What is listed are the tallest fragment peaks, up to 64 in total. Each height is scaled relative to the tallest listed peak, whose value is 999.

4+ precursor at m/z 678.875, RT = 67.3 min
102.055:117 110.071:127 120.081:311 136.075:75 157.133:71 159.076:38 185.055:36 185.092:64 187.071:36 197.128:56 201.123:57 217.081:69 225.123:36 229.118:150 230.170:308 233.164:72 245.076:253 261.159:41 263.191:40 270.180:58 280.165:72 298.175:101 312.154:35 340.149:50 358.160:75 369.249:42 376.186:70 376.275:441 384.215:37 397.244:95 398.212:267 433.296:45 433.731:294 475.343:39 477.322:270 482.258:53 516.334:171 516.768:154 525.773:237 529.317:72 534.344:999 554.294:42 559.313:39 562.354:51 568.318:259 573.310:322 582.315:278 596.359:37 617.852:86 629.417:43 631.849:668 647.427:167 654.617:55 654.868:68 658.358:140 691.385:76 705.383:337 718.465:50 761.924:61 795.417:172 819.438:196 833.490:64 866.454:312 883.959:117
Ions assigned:
- 376.275: y1
- 477.322: y2
- 534.344: y3
- 647.427: y4
- 718.465: y5
- 833.490: y6
- 529.317: b3
- 658.358: b4
- 795.417: b5
- 398.212: b5 2+
- 866.454: b6
- 433.731: b6 2+
- 482.258: b7 2+
- 525.773: b8 2+
- 582.315: b9 2+
- 631.849: b10 2+
- 705.383: b11 2+
- 761.924: b12 2+
- 819.438: b13 2+
- 883.959: b14 2+
- 516.334: y3-H2O
- 629.417: y4-H2O
- 516.768: b8-H2O 2+
- 573.310: b9-H2O 2+
- 159.076: int. GT
- 185.092: int. PS
- 187.071: int. DA
- 201.123: int. SI
- 217.081: int. DE-CO
- 229.118: int. ID
- 233.164: int. FI-CO
- 245.076: int. DE
- 261.159: int. FI
- 280.165: int. PSI-H2O
- 298.175: int. PSI
- 340.149: int. IDE-H2O
- 358.160: int. IDE
- 376.186: int. FID
- 397.244: int. PSIV
- 102.055: immonium E
- 110.071: immonium H
- 120.081: immonium F
- 230.170: whole tag
Candidate sequences: {"[TMT6plex]-VAEEHAPSIVFIDEIDAIGTK[TMT6plex]": "99%"}
Chemical formula: C117[13C]8H200N26[15N]2O38
Calculated mass: 2711.4787 Da
Matched intensity: 86%
Bonds covered: 18 of 20
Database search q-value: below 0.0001
Protein match: 26S proteasome regulatory subunit 4 (Psmc1, P62192)
Location: 273-293
Measured neutral mass: 2711.471 Da
Order not shown by the fragments: V1-E3

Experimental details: Organism: Mus musculus. Conditions of this sample: material: CD4+ T cell blasts; extract: streptavidin affinity purification; mixed: p110δ-AviTag vs control pull-down, unstimulated vs TCR-stimulated. The proteins underwent trypsin digestion. Instrument: Q Exactive Plus (fragmentation by HCD).